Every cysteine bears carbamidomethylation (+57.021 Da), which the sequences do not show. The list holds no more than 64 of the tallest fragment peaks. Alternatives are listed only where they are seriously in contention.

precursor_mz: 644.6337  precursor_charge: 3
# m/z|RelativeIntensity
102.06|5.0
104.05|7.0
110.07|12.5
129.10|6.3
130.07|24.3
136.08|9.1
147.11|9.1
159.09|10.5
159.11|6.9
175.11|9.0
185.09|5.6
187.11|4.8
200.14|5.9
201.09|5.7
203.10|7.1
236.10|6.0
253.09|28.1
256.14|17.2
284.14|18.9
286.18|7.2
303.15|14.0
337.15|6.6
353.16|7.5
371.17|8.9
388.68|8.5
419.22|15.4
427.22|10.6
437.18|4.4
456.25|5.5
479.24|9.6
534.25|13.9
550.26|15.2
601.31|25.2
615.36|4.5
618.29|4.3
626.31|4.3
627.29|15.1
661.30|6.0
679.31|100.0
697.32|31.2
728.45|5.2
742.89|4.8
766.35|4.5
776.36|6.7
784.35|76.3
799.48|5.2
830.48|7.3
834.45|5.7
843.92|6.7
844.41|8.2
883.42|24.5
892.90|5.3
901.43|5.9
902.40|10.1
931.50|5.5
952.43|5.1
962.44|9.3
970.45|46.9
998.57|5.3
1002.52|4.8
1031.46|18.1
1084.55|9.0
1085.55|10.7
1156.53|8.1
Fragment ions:
147.11	y(1)
419.22	y(5)
534.25	y(6)
697.32	y(7)
784.35	y(8)
883.42	y(9)
970.45	y(10)
1156.53	y(11)
627.29	y(12)^2
253.09	b(2)
437.18	b(4)
550.26	b(5)
679.31	b(6)
776.36	b(7)
388.68	b(7)^2
962.44	b(8)
618.29	b(11)^2
129.10	y(1)-18
200.14	y(2)-18
952.43	y(10)-18
661.30	b(6)-18
1031.46	b(9)-18
159.11	int SV-28
185.09	int PS
187.11	int SV
256.14	int PW-28
284.14	int PW
353.16	int PWS-18
371.17	int PWS
427.22	int PSLQ(deam)
110.07	imm H
136.08	imm Y
159.09	imm W
Shortlist:
  HDPSLQ(deam)PWSVSYDGGSAK, probability 0.99
Mods: deamidation on Q6; Formula: C85H122N22O30; Calculated mass: 1930.8697 Da; Intensity explained: 70%; Organism: Homo sapiens; Stretches of unproven order: H1-D2, P3-S4, G14-A17

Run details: Derived from Homo sapiens. Sample details: clinical group: histologically normal; time: adult; material: esophagus; extract: basic reversed-phase peptide fractionation; method: basic reversed-phase fractionation, LTQ Orbitrap Velos; fraction: 02. The protease used was trypsin. The fragments were produced by HCD.